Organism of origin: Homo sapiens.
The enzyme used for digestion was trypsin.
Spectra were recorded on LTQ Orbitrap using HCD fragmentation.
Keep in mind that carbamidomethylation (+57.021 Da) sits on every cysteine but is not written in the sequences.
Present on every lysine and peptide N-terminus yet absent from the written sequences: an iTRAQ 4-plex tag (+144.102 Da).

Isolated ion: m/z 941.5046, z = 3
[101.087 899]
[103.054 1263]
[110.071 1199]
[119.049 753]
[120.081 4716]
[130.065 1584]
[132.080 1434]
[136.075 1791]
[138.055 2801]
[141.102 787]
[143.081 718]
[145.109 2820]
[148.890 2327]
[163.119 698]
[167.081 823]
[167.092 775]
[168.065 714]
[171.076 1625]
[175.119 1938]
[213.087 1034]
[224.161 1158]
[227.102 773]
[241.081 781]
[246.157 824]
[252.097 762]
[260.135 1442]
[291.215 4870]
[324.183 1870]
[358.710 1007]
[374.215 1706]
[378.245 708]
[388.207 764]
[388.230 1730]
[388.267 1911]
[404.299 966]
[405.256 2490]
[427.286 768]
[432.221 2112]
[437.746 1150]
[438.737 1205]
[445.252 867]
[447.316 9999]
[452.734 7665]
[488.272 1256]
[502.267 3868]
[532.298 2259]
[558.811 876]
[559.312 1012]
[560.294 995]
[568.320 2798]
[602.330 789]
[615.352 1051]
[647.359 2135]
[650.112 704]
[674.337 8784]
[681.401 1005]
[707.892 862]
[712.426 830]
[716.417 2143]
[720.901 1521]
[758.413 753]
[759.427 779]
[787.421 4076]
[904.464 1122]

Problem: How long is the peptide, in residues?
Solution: Number of residues: 21.

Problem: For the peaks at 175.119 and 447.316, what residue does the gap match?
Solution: The interval measures 272.197 and matches lysine (K) with an iTRAQ 4-plex tag, residue mass 272.197.

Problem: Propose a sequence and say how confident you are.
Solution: DKDQEVLLQTFLDDASPGDKR [0.99]

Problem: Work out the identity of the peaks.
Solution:
* 175.119 = y1
* 447.316 = y2
* 224.161 = y2++
* 716.417 = y5
* 358.710 = y5++
* 437.746 = y7++
* 260.135 = b1
* 647.359 = b3
* 324.183 = b3++
* 904.464 = b5
* 452.734 = b5++
* 502.267 = b6++
* 558.811 = b7++
* 615.352 = b8++
* 674.337 = y11-NH3++
* 720.901 = b10-H2O++
* 388.230 = int. KD
* 445.252 = int. GDK
* 120.081 = immonium F
* 145.109 = whole tag
* 559.312 = b7++ isotope

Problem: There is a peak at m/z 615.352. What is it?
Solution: At m/z 615.352: b8++, corresponding to the first 8 residues (DKDQEVLL), charge 2+.